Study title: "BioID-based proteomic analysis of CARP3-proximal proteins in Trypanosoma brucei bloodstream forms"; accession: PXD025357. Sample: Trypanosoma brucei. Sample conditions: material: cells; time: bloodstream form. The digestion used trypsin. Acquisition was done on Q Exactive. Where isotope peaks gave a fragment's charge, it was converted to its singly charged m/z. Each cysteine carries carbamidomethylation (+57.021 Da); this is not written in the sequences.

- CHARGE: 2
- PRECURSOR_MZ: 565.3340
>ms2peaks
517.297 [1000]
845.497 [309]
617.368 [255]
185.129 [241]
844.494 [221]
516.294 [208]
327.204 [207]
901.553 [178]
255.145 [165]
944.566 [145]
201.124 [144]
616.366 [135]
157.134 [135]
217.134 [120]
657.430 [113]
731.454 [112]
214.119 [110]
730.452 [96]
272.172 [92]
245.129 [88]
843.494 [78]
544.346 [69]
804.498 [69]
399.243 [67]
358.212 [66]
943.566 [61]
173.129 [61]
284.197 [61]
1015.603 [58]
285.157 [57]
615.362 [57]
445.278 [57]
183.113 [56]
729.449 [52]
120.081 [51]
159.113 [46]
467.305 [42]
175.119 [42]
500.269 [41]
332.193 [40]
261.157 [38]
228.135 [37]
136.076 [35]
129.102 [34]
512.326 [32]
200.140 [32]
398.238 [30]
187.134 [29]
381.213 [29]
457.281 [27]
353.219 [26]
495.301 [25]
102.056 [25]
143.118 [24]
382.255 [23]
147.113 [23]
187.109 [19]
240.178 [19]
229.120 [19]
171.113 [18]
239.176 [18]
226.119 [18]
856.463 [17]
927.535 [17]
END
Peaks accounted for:
102.056: a1
120.081: immonium F
129.102: y1-H2O
147.113: y1
201.124: a2
229.120: b2
261.157: y2
332.193: y3
445.278: y4
544.346: y5
657.430: y6
804.498: y7
901.553: y8
Ranking:
1) EVPFLVLANK (confidence 90%)
Modifications: none
Mass error: -0.8 ppm
Share of listed intensity explained: 15%
Bonds covered: 8 of 9
Protein: ADP-ribosylation factor-like protein 3 (Tb03.25B21.123, Q57XJ5)
Neutral mass: 1128.653 Da
Residues the ladder does not order: E1-V2